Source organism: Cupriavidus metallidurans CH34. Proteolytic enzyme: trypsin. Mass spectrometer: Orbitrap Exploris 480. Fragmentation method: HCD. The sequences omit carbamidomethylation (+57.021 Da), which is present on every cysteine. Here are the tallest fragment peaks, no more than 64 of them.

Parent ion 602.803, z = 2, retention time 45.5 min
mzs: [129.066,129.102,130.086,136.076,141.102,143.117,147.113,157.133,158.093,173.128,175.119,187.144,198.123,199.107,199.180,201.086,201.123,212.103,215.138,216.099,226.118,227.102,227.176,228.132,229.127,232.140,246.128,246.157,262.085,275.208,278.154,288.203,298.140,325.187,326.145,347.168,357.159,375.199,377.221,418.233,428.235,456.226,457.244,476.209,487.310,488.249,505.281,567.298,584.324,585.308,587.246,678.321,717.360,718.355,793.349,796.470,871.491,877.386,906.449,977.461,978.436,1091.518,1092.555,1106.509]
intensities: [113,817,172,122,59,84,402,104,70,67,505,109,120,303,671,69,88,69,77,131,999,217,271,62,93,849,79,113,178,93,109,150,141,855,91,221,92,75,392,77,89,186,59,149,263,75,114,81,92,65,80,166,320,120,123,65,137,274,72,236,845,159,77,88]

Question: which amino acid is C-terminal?
Arginine (R)

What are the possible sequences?
ILTCLQEN[Deamidated]GR
P(correct): 99%

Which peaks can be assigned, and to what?
158.093 -> y1-NH3, 175.119 -> y1, 199.180 -> a2, 227.176 -> b2, 232.140 -> y2, 347.168 -> y3, 476.209 -> y4, 488.249 -> b4, 587.246 -> y5-NH3, 717.360 -> y6, 877.386 -> y7, 978.436 -> y8, 1091.518 -> y9

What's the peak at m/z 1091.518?
The peak at m/z 1091.518 comes from y9, that is, the last 9 residues (LTCLQENGR), charge 1+.

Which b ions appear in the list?
b2 and b4.

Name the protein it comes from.
Transcriptional regulator, AsnC/Lrp-family (Rmet_2647, Q1LK02), residues 10 to 19.

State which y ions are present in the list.
y1, y2, y3, y4, y6, y7, y8 and y9.